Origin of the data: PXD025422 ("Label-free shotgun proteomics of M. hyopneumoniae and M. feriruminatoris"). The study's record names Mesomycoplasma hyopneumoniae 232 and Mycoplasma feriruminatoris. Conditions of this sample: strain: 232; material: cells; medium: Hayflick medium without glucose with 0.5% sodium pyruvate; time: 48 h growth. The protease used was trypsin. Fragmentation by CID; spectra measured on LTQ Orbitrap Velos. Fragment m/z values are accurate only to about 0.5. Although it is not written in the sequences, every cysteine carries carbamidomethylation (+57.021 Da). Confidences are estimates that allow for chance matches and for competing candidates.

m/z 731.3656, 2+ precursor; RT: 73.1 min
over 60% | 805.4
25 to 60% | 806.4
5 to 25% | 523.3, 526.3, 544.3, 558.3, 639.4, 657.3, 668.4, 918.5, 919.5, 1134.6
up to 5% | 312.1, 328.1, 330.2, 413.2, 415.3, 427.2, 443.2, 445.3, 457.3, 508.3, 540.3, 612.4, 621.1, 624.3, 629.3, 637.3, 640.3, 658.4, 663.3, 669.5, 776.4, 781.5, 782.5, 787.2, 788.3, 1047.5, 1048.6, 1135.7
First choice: VDLSELPANFNDK (prob. 99%)
Mods: none
Chemical formula: C64H100N16O23
Mass error: +1.3 ppm
Explained intensity: 79%
Backbone bonds with an ion: 7 of 12
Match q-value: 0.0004
Source protein: ATPase dynein-related AAA domain-containing protein (mhp696, Q5ZZL2)
Measured neutral mass: 1460.717 Da
Order not fixed by the main ion series: V1-D2, P7-A8, F10-K13
Peak assignments: 328.1 b(3) | 415.3 b(4) | 523.3 y(4) | 526.3 b(5)-H2O | 544.3 b(5) | 624.3 y(11)++ | 637.3 y(5) | 639.4 b(6)-H2O | 640.3 b(6)-H2O isotope | 657.3 b(6) | 658.4 b(6) isotope | 788.3 y(7)-NH3 | 805.4 y(7) | 806.4 y(7) isotope | 918.5 y(8) | 919.5 y(8) isotope | 1047.5 y(9) | 1048.6 y(9) isotope | 1134.6 y(10) | 1135.7 y(10) isotope